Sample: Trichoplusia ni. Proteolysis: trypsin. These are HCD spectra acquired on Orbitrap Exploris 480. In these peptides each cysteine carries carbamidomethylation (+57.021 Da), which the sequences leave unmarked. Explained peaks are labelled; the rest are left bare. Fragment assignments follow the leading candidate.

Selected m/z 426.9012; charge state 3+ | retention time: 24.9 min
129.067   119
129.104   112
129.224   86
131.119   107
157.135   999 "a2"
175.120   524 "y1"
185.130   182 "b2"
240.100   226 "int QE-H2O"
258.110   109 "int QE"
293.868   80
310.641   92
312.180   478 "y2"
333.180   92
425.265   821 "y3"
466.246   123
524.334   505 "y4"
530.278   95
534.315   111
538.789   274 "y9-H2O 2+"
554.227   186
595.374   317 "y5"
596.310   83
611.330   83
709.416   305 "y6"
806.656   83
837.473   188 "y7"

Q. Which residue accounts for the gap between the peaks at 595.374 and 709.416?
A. The spacing comes out at 114.042. That corresponds to asparagine (N), residue mass 114.043.

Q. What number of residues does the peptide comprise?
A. A total of 11 residues.

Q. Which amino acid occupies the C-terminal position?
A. R, that is, arginine.

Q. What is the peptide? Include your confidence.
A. ALQEQNAVLHR, 0.99

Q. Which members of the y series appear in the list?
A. y1, y2, y3, y4, y5, y6 and y7.